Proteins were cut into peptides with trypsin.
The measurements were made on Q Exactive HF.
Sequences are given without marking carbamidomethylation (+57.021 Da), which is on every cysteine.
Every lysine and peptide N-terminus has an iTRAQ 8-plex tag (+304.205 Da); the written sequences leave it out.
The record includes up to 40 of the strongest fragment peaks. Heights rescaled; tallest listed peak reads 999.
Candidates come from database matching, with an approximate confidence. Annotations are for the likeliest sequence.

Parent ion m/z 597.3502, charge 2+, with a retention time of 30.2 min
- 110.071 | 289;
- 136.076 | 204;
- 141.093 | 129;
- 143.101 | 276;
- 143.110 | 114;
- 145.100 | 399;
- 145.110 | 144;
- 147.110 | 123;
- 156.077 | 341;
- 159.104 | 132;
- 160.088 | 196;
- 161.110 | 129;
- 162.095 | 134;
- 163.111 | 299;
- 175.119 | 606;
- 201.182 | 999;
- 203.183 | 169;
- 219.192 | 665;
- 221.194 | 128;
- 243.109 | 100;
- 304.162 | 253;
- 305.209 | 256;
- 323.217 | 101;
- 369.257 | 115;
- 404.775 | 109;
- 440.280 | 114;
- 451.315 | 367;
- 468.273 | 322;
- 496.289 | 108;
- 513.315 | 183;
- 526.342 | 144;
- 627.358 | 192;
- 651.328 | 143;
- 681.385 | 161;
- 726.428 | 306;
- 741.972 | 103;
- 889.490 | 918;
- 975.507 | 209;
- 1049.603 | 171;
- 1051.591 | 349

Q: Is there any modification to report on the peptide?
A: No, none.

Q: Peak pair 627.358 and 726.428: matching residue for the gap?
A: Between the peaks lies a gap of 99.070, matching valine (V), for which the residue mass is 99.068.

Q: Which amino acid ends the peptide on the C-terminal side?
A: That is arginine (R).

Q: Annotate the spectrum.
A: 175.119 is y1 +R | 513.315 is y5 | 627.358 is y6 +N | 726.428 is y7 +V | 468.273 is b1 +Y | 681.385 is b3 +VN | 496.289 is y5-NH3 | 440.280 is a1 | 136.076 is imm(Y)

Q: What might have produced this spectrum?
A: YVNPAGIR
How sure: 99%

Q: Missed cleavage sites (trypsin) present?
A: No missed sites.